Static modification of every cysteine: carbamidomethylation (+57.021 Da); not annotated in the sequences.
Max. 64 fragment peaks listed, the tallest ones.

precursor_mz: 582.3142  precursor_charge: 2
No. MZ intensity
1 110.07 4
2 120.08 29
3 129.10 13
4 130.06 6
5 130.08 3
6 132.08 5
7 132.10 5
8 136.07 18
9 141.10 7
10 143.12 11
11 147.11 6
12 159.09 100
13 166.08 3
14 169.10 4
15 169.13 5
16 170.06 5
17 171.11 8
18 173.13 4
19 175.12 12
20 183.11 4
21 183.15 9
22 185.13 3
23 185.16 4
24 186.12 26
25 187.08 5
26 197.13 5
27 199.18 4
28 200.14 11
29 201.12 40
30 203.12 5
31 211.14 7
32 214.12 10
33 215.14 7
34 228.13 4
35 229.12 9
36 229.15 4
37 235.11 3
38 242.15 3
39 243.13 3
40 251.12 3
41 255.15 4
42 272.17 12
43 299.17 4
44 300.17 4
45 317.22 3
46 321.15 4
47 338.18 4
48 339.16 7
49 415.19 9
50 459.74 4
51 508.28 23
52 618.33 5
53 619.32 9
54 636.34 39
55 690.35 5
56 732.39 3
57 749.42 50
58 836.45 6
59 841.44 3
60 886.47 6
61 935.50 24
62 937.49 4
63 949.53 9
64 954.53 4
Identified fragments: 175.12 -> y1+; 338.18 -> y2+; 508.28 -> y4+; 636.34 -> y5+; 749.42 -> y6+; 935.50 -> y7+; 229.12 -> b2+; 415.19 -> b3+; 321.15 -> y2-NH3+; 619.32 -> y5-NH3+; 732.39 -> y6-NH3+; 459.74 -> y7-NH3++; 201.12 -> a2+; 143.12 -> internal GL-CO; 171.11 -> internal GL; 242.15 -> internal LQ; 272.17 -> internal LW-CO; 299.17 -> internal LQG; 300.17 -> internal LW; 136.07 -> immonium Y; 159.09 -> immonium W
ID: DLWLQGLYR, 99%
Molecular formula: C55H82N14O14
Error: +0.3 ppm
Bonds covered: 6 of 8
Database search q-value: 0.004

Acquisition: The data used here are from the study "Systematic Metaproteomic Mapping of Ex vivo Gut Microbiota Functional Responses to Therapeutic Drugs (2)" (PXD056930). Conditions of this sample: organism: human gut metagenome; material: feces (ex vivo cultured gut microbiota). Protein digestion was performed with trypsin. The instrument was Orbitrap Exploris 480, and the fragmentation method was HCD.